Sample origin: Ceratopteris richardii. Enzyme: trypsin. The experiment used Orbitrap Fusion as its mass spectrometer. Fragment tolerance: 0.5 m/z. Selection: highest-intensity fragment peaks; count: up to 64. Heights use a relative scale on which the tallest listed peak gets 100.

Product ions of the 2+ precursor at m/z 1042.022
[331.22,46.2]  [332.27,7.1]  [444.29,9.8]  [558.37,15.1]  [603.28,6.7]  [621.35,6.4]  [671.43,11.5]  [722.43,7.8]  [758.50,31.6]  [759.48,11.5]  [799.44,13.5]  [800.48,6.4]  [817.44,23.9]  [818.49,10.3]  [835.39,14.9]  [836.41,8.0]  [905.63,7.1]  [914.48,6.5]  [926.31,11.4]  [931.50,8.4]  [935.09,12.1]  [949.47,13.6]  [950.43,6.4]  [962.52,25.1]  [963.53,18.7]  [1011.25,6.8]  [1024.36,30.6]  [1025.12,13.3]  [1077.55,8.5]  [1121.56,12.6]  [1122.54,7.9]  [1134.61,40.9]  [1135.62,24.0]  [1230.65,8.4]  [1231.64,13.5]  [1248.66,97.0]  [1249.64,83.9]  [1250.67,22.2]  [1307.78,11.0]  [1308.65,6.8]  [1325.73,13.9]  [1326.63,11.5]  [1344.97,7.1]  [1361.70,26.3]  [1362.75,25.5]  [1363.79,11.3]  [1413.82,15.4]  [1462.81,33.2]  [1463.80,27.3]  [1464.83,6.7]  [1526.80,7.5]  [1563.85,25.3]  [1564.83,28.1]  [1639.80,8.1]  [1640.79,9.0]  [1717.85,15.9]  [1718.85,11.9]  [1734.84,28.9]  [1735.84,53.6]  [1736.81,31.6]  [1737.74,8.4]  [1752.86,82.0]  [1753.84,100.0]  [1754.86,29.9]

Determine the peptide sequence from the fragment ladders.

The precursor is at m/z 1042.022, its charge is 2+, and its neutral mass is 2082.029 Da.

y series read C-terminus first; origin at water plus a proton (19.018):
y(n) 331.22: +312.20 = perhaps R + R
y(n) 444.29: +113.07 = L/I
y(n) 558.37: +114.08 = N
y(n) 671.43: +113.06 = L/I
y(n) 758.50: +87.07 = S
y(n) 905.63: +147.13 = F
y(n) 962.52: +56.89 = G
y(n) 1077.55: +115.03 = D
y(n) 1134.61: +57.06 = G
y(n) 1248.66: +114.05 = N
y(n) 1361.70: +113.04 = L/I
y(n) 1462.81: +101.11 = T
y(n) 1563.85: +101.04 = T
What remains between the final y ion and the whole peptide (MH+)? 519.19 = an unresolved gap

With a proton (1.007) as the starting point, the b ladder from the N-terminus reads:
b(n) 621.35: +620.34 = an unresolved gap
b(n) 722.43: +101.08 = T
b(n) 835.39: +112.96 = L/I
b(n) 949.47: +114.08 = N
b(n) 1121.56: +172.09 = possibly A + T, or D + G
b(n) 1325.73: +204.17 = possibly F + G, or G + M(+15.99)
b(n) 1639.80: +314.07 = possibly K/Q + W
b(n) 1752.86: +113.06 = L/I
Step from the last b ion to MH+ less water: 312.17 = perhaps R + R

These steps get as far as [519.19]TTLNGDGFSLNL[312.20], leaving the gaps open. L = Leu or Ile.

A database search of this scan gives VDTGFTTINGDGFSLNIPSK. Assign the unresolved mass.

519.19 = VDTGF (calculated 519.233)
312.20 = PSK (calculated 312.180)
Its calculated mass is 2082.027 Da, and the precursor gives 2082.029.

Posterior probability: 99%
Fragment annotation: 331.22 is y(3) +PSK, 444.29 is y(4) +I, 558.37 is y(5) +N, 671.43 is y(6) +L, 758.50 is y(7) +S, 905.63 is y(8) +F, 962.52 is y(9) +G, 1077.55 is y(10) +D, 1134.61 is y(11) +G, 1248.66 is y(12) +N, 1361.70 is y(13) +I, 1462.81 is y(14) +T, 1563.85 is y(15) +T, 935.09 is y(18)++ +TGF, 621.35 is b(6), 722.43 is b(7) +T, 835.39 is b(8) +I, 949.47 is b(9) +N, 1121.56 is b(11) +GD, 1325.73 is b(13) +GF, 1639.80 is b(16) +SLN, 1752.86 is b(17) +I, 1230.65 is y(12)-H2O, 1231.64 is y(12)-NH3, 603.28 is b(6)-H2O, 817.44 is b(8)-H2O, 931.50 is b(9)-H2O, 1734.84 is b(17)-H2O, 1735.84 is b(17)-NH3, 759.48 is y(7) iso1, 818.49 is b(8)-H2O iso1, 836.41 is b(8) iso1, 950.43 is b(9) iso1, 963.53 is y(9) iso1, 1122.54 is b(11) iso1, 1135.62 is y(11) iso1, 1249.64 is y(12) iso1, 1326.63 is b(13) iso1, 1362.75 is y(13) iso1, 1463.80 is y(14) iso1, 1564.83 is y(15) iso1, 1640.79 is b(16) iso1, 1736.81 is b(17)-NH3 iso1, 1753.84 is b(17) iso1